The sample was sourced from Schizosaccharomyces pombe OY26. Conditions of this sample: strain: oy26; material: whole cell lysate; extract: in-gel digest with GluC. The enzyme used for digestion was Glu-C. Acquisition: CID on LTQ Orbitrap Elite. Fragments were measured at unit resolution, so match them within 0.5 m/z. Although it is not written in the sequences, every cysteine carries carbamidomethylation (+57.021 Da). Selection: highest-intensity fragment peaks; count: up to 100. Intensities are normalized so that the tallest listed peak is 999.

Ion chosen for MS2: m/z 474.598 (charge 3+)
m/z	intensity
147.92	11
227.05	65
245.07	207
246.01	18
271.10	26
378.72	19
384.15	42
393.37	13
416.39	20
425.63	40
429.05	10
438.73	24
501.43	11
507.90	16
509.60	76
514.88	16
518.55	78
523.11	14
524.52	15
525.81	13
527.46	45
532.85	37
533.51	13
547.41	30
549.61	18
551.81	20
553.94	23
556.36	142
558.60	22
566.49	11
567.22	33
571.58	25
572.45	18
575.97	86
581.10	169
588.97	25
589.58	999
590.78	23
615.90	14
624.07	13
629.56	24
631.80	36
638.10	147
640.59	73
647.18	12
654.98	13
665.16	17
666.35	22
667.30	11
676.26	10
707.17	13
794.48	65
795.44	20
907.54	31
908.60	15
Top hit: AAQLKKNYFLPE, 99%
Modified residues: none
Molecular formula: C67H104N16O18
Calculated monoisotopic mass: 1420.7715 Da
Explained intensity: 53%
Backbone bonds with an ion: 5 of 11
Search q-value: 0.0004
Source protein: Large ribosomal subunit protein uL4A (rpl402, P35679)
Position in protein: 270-281
Protein's organism: Schizosaccharomyces pombe
Neutral mass: 1420.772 Da
Residues whose order the peaks leave open: A1-Q3, K5-F9
Fragment matches: 227.05 y2-H2O; 245.07 y2; 271.10 b3; 384.15 b4; 532.85 b9 2+; 575.97 y9 2+; 589.58 b10 2+; 638.10 b11 2+